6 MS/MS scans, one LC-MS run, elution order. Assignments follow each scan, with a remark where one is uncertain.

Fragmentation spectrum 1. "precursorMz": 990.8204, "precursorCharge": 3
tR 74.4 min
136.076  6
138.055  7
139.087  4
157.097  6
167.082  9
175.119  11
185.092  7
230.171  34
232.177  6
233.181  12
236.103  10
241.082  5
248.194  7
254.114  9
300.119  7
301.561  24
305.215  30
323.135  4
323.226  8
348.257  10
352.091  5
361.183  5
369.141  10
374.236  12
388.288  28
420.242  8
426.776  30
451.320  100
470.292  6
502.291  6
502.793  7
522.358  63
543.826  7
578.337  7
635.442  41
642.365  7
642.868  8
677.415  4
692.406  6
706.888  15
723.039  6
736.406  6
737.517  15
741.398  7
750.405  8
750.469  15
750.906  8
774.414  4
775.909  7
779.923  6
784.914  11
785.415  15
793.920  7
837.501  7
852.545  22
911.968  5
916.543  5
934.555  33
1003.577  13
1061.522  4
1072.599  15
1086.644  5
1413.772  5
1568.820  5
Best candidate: [+304.2071]-K[+304.2071]DSFS[+79.9663]QESSPSS[+79.9663]PSDLAK[+304.2071] selected as M+1
How sure: confident
Other possibilities: none
Explained peaks:
136.076  6 [?]
138.055  7 [?]
139.087  4 [?]
157.097  6 [internal SP-CO]
167.082  9 [internal SP-H2O]
175.119  11 [?]
185.092  7 [internal SP]
230.171  34 [?]
232.177  6 [?]
233.181  12 [?]
236.103  10 [?]
241.082  5 [?]
248.194  7 [?]
254.114  9 [?]
300.119  7 [internal PSD]
301.561  24 [?]
305.215  30 [whole tag]
323.135  4 [?]
323.226  8 [?]
348.257  10 [?]
352.091  5 [internal PSS[+79.9663]]
361.183  5 [?]
369.141  10 [?]
374.236  12 [?]
388.288  28 [?]
420.242  8 [?]
426.776  30 [b2 2+]
451.320  100 [y1]
470.292  6 [b3 2+]
502.291  6 [y7-H3PO4 2+]
502.793  7 [y7-H3PO4 2+ isotope]
522.358  63 [y2]
543.826  7 [b4 2+]
578.337  7 [b5-H3PO4 2+]
635.442  41 [y3]
642.365  7 [b6-H3PO4 2+]
642.868  8 [b6-H3PO4 2+ isotope]
677.415  4 [?]
692.406  6 [?]
706.888  15 [b7-H3PO4 2+]
723.039  6 [?]
736.406  6 [?]
737.517  15 [b1]
741.398  7 [?]
750.405  8 [b8-H3PO4 2+]
750.469  15 [y4]
750.906  8 [b8-H3PO4 2+ isotope]
774.414  4 [?]
775.909  7 [?]
779.923  6 [?]
784.914  11 [?]
785.415  15 [?]
793.920  7 [b9-H3PO4 2+]
837.501  7 [y5]
852.545  22 [b2]
911.968  5 [?]
916.543  5 [y6-H2O]
934.555  33 [y6]
1003.577  13 [y7-H3PO4]
1061.522  4 [?]
1072.599  15 [?]
1086.644  5 [b4]
1413.772  5 [?]
1568.820  5 [?]

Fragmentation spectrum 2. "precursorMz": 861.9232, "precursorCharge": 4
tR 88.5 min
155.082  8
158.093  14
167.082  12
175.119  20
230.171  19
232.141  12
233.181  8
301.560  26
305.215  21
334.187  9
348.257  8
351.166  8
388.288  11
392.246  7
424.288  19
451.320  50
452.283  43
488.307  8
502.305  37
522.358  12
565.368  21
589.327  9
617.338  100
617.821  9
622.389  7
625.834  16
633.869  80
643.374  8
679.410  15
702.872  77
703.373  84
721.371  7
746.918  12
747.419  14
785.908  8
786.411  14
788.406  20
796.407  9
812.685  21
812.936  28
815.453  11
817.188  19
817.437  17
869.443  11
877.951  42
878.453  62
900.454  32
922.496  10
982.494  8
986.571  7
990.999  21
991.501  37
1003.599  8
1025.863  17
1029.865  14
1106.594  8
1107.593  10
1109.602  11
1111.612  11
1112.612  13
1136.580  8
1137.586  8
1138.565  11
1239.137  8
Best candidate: [+304.2071]-FLGGPARPPS[+79.9663]PEPSPS[+79.9663]PGPPRPADSLANGR selected as M+2
How sure: probable
Other possibilities: none
Explained peaks:
155.082  8 [internal GP]
158.093  14 [y1-NH3]
167.082  12 [?]
175.119  20 [y1]
230.171  19 [?]
232.141  12 [y2]
233.181  8 [?]
301.560  26 [?]
305.215  21 [whole tag]
334.187  9 [?]
348.257  8 [?]
351.166  8 [?]
388.288  11 [?]
392.246  7 [?]
424.288  19 [a1]
451.320  50 [?]
452.283  43 [b1]
488.307  8 [?]
502.305  37 [b7 2+]
522.358  12 [?]
565.368  21 [b2]
589.327  9 [?]
617.338  100 [y6]
617.821  9 [?]
622.389  7 [b3]
625.834  16 [y12 2+]
633.869  80 [b10-H3PO4 2+]
643.374  8 [?]
679.410  15 [b4]
702.872  77 [y14 2+]
703.373  84 [y14 2+ isotope]
721.371  7 [?]
746.918  12 [b12-H3PO4 2+]
747.419  14 [b12-H3PO4 2+ isotope]
785.908  8 [y16-H3PO4 2+]
786.411  14 [y16-H3PO4 2+ isotope]
788.406  20 [?]
796.407  9 [?]
812.685  21 [?]
812.936  28 [?]
815.453  11 [?]
817.188  19 [?]
817.437  17 [?]
869.443  11 [?]
877.951  42 [y18-H3PO4 2+]
878.453  62 [y18-H3PO4 2+ isotope]
900.454  32 [y9]
922.496  10 [?]
982.494  8 [?]
986.571  7 [b7-NH3]
990.999  21 [y20-H3PO4 2+]
991.501  37 [y20-H3PO4 2+ isotope]
1003.599  8 [b7]
1025.863  17 [?]
1029.865  14 [?]
1106.594  8 [?]
1107.593  10 [?]
1109.602  11 [?]
1111.612  11 [?]
1112.612  13 [?]
1136.580  8 [y11-NH3]
1137.586  8 [y11-NH3 isotope]
1138.565  11 [?]
1239.137  8 [?]

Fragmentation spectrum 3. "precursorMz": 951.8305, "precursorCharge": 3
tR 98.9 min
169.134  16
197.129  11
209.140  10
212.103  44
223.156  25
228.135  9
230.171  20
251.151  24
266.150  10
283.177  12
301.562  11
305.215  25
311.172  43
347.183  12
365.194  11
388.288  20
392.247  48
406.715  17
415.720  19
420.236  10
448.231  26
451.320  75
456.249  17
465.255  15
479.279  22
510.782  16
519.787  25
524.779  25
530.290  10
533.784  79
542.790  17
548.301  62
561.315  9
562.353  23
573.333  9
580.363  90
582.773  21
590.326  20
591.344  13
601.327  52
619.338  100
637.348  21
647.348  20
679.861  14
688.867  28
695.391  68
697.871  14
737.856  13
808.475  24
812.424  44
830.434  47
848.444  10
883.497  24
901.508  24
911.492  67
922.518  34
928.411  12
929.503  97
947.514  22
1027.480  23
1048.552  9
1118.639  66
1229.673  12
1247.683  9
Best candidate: [+304.2071]-SSS[+79.9663]APNVHINTIEPVNIDEK[+304.2071] selected as M+1
How sure: probable
Other possibilities: none
Explained peaks:
169.134  16 [internal PV-CO]
197.129  11 [internal PV]
209.140  10 [?]
212.103  44 [internal PN]
223.156  25 [internal HI-CO]
228.135  9 [internal IN]
230.171  20 [?]
251.151  24 [internal HI]
266.150  10 [?]
283.177  12 [?]
301.562  11 [?]
305.215  25 [whole tag]
311.172  43 [internal PNV]
347.183  12 [?]
365.194  11 [internal HIN]
388.288  20 [?]
392.247  48 [b1]
406.715  17 [?]
415.720  19 [?]
420.236  10 [?]
448.231  26 [internal PNVH]
451.320  75 [y1]
456.249  17 [?]
465.255  15 [?]
479.279  22 [b2]
510.782  16 [?]
519.787  25 [?]
524.779  25 [?]
530.290  10 [?]
533.784  79 [b8-H3PO4 2+]
542.790  17 [?]
548.301  62 [b3-H3PO4]
561.315  9 [internal PNVHI]
562.353  23 [y2-H2O]
573.333  9 [?]
580.363  90 [y2]
582.773  21 [b8 2+]
590.326  20 [b9-H3PO4 2+]
591.344  13 [?]
601.327  52 [?]
619.338  100 [b4-H3PO4]
637.348  21 [?]
647.348  20 [b10-H3PO4 2+]
679.861  14 [?]
688.867  28 [?]
695.391  68 [y3]
697.871  14 [b11-H3PO4 2+]
737.856  13 [b11-H2O 2+]
808.475  24 [y4]
812.424  44 [?]
830.434  47 [b6-H3PO4]
848.444  10 [?]
883.497  24 [?]
901.508  24 [?]
911.492  67 [?]
922.518  34 [y5]
928.411  12 [b6]
929.503  97 [b7-H3PO4]
947.514  22 [?]
1027.480  23 [b7]
1048.552  9 [?]
1118.639  66 [y7]
1229.673  12 [y8-H2O]
1247.683  9 [y8]

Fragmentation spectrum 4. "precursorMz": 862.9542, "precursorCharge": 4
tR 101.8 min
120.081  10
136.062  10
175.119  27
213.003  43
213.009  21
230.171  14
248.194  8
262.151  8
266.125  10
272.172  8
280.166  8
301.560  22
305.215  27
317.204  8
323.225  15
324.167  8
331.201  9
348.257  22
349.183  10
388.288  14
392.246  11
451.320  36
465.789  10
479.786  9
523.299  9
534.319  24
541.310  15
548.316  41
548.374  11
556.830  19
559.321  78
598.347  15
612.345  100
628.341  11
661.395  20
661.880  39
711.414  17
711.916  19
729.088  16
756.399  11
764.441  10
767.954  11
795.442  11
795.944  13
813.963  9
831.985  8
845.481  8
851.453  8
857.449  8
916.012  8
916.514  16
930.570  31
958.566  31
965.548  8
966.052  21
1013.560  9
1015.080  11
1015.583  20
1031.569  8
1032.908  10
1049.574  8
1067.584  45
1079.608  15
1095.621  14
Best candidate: [+304.2071]-RAEPSLHQVVLQPSRLS[+79.9663]PLTQS[+79.9663]PLSSR selected as M+1
How sure: likely
Other possibilities: [+304.2071]-RAEPSLHQVVLQPS[+79.9663]RLSPLTQS[+79.9663]PLSSR selected as M+1 - unlikely
Explained peaks under the best match:
120.081  10 [?]
136.062  10 [?]
175.119  27 [y1]
213.003  43 [?]
213.009  21 [?]
230.171  14 [?]
248.194  8 [?]
262.151  8 [y2]
266.125  10 [internal HQ]
272.172  8 [?]
280.166  8 [y5 2+]
301.560  22 [?]
305.215  27 [whole tag]
317.204  8 [?]
323.225  15 [?]
324.167  8 [?]
331.201  9 [b3 2+]
348.257  22 [?]
349.183  10 [y3]
388.288  14 [?]
392.246  11 [?]
451.320  36 [?]
465.789  10 [?]
479.786  9 [b6 2+]
523.299  9 [?]
534.319  24 [?]
541.310  15 [y5-H2O]
548.316  41 [b7 2+]
548.374  11 [?]
556.830  19 [?]
559.321  78 [y5]
598.347  15 [?]
612.345  100 [b8 2+]
628.341  11 [y6-H3PO4]
661.395  20 [b3]
661.880  39 [b9 2+]
711.414  17 [b10 2+]
711.916  19 [b10 2+ isotope]
729.088  16 [?]
756.399  11 [y7-H3PO4]
764.441  10 [?]
767.954  11 [b11 2+]
795.442  11 [?]
795.944  13 [?]
813.963  9 [?]
831.985  8 [b12 2+]
845.481  8 [b5]
851.453  8 [?]
857.449  8 [y8-H3PO4]
916.012  8 [?]
916.514  16 [?]
930.570  31 [a6]
958.566  31 [b6]
965.548  8 [?]
966.052  21 [?]
1013.560  9 [?]
1015.080  11 [?]
1015.583  20 [?]
1031.569  8 [?]
1032.908  10 [?]
1049.574  8 [?]
1067.584  45 [y10-H3PO4]
1079.608  15 [?]
1095.621  14 [b7]

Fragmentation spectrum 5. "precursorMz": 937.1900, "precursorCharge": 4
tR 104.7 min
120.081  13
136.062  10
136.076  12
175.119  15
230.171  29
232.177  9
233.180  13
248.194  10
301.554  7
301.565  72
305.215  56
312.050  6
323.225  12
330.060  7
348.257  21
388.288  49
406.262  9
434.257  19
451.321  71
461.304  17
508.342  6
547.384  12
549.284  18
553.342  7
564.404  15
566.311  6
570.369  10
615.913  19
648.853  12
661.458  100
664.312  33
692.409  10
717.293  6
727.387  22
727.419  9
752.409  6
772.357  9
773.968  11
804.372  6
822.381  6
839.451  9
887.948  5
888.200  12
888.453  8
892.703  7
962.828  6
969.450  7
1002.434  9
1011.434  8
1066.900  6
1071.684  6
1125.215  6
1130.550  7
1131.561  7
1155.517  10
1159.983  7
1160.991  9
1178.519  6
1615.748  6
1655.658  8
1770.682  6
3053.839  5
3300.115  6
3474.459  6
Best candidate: [+304.2071]-EDDGTFGEYRS[+79.9663]FES[+79.9663]DAEDHK[+304.2071]PLK[+304.2071] selected as M+1
How sure: probable
Other possibilities: [+304.2071]-EDDGTFGEY[+79.9663]RSFES[+79.9663]DAEDHK[+304.2071]PLK[+304.2071] selected as M+1 - unlikely; [+304.2071]-EDDGTFGEY[+79.9663]RS[+79.9663]FESDAEDHK[+304.2071]PLK[+304.2071] selected as M+1 - unlikely
Explained peaks under the best match:
120.081  13 [immonium F]
136.062  10 [?]
136.076  12 [immonium Y]
175.119  15 [?]
230.171  29 [?]
232.177  9 [?]
233.180  13 [?]
248.194  10 [?]
301.554  7 [?]
301.565  72 [?]
305.215  56 [whole tag]
312.050  6 [?]
323.225  12 [?]
330.060  7 [?]
348.257  21 [?]
388.288  49 [?]
406.262  9 [a1]
434.257  19 [b1]
451.321  71 [y1]
461.304  17 [?]
508.342  6 [?]
547.384  12 [y4 2+]
549.284  18 [b2]
553.342  7 [?]
564.404  15 [y2]
566.311  6 [?]
570.369  10 [?]
615.913  19 [y5 2+]
648.853  12 [?]
661.458  100 [y3]
664.312  33 [b3]
692.409  10 [?]
717.293  6 [?]
727.387  22 [?]
727.419  9 [?]
752.409  6 [?]
772.357  9 [b11-H3PO4 2+]
773.968  11 [?]
804.372  6 [b5-H2O]
822.381  6 [b5]
839.451  9 [?]
887.948  5 [?]
888.200  12 [?]
888.453  8 [?]
892.703  7 [?]
962.828  6 [?]
969.450  7 [b6]
1002.434  9 [?]
1011.434  8 [?]
1066.900  6 [?]
1071.684  6 [?]
1125.215  6 [?]
1130.550  7 [?]
1131.561  7 [?]
1155.517  10 [b8]
1159.983  7 [?]
1160.991  9 [?]
1178.519  6 [?]
1615.748  6 [?]
1655.658  8 [?]
1770.682  6 [?]
3053.839  5 [?]
3300.115  6 [?]
3474.459  6 [?]

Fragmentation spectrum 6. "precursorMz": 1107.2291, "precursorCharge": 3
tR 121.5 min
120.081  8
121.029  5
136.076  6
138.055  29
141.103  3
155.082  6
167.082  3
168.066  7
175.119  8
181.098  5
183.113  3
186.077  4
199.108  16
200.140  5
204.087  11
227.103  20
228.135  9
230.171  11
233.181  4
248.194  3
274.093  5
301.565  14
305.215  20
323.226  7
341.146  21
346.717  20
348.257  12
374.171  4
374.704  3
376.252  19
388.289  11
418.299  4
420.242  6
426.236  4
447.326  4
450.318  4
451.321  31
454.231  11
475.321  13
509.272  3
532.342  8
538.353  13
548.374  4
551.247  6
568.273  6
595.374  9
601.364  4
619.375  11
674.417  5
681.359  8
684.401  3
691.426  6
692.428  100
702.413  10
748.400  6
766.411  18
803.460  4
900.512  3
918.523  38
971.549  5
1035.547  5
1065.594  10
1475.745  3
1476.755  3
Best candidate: [+304.2071]-AVGSM[+15.9949]PTAGS[+79.9663]AGSVPENLNLFPEPGSK[+304.2071] selected as M+1
How sure: possible
Other possibilities: [+304.2071]-AVGSM[+15.9949]PTAGSAGS[+79.9663]VPENLNLFPEPGSK[+304.2071] selected as M+1 - possible; [+304.2071]-AVGSM[+15.9949]PT[+79.9663]AGSAGSVPENLNLFPEPGSK[+304.2071] selected as M+1 - unlikely
Explained peaks under the best match:
120.081  8 [immonium F]
121.029  5 [?]
136.076  6 [?]
138.055  29 [?]
141.103  3 [?]
155.082  6 [internal PG]
167.082  3 [?]
168.066  7 [?]
175.119  8 [?]
181.098  5 [internal PT-H2O]
183.113  3 [?]
186.077  4 [?]
199.108  16 [internal PT]
200.140  5 [internal NL-CO]
204.087  11 [?]
227.103  20 [internal PE]
228.135  9 [internal NL]
230.171  11 [?]
233.181  4 [?]
248.194  3 [?]
274.093  5 [?]
301.565  14 [?]
305.215  20 [whole tag]
323.226  7 [?]
341.146  21 [internal PEN]
346.717  20 [y4 2+]
348.257  12 [a1]
374.171  4 [internal FPE]
374.704  3 [?]
376.252  19 [b1]
388.289  11 [?]
418.299  4 [?]
420.242  6 [?]
426.236  4 [?]
447.326  4 [a2]
450.318  4 [?]
451.321  31 [y1]
454.231  11 [internal PENL]
475.321  13 [b2]
509.272  3 [?]
532.342  8 [b3]
538.353  13 [y2]
548.374  4 [?]
551.247  6 [?]
568.273  6 [internal PENLN]
595.374  9 [y3]
601.364  4 [b4-H2O]
619.375  11 [b4]
674.417  5 [y4-H2O]
681.359  8 [internal PENLNL]
684.401  3 [?]
691.426  6 [?]
692.428  100 [y4]
702.413  10 [b5-CH4SO]
748.400  6 [b5-H2O]
766.411  18 [b5]
803.460  4 [y5-H2O]
900.512  3 [y6-H2O]
918.523  38 [y6]
971.549  5 [b8-CH4SO]
1035.547  5 [b8]
1065.594  10 [y7]
1475.745  3 [b14-H3PO4]
1476.755  3 [b14-H3PO4 isotope]

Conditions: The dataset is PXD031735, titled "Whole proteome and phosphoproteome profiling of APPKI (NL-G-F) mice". The sample is from Mus musculus. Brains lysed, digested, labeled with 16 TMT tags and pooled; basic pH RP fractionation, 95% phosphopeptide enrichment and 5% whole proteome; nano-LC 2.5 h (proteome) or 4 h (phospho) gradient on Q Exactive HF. Conditions of this sample: material: brain. The peptides result from digestion with trypsin. The measurements used Q Exactive HF as the mass spectrometer and HCD for fragmentation.